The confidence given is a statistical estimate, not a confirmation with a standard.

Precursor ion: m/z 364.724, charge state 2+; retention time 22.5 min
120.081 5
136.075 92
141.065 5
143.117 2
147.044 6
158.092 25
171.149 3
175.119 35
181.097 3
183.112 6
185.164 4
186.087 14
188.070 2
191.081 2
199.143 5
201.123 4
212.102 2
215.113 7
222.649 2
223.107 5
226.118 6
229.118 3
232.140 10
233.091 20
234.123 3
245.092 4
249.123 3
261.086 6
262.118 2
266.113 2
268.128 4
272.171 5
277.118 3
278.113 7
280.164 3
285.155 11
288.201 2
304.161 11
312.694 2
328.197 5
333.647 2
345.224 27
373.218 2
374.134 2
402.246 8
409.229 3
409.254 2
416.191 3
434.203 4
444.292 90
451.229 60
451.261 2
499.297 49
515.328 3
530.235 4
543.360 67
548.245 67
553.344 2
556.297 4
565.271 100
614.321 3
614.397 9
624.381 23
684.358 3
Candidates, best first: {"NAVVIGR": "near certain, 99%"}
Mods: none
Theoretical neutral mass: 727.4341 Da
Protein match: Bifunctional protein FolD (folD, Q99V34)
Residues: 160-166
Protein's organism: Staphylococcus aureus
Ions assigned:
175.12: y1 +R
232.14: y2 +G
345.22: y3 +I
444.29: y4 +V
222.65: y4++
543.36: y5 +V
614.40: y6 +A
186.09: b2 +NA
285.16: b3 +V
215.11: y2-NH3
328.20: y3-NH3
268.13: b3-NH3
158.09: a2

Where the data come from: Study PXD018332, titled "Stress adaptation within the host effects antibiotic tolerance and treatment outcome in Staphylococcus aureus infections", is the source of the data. The sample was sourced from Staphylococcus aureus. The sample: extract: insoluble protein fraction, trypsin digest. Proteolysis was carried out with trypsin. The peptides were measured on Q Exactive.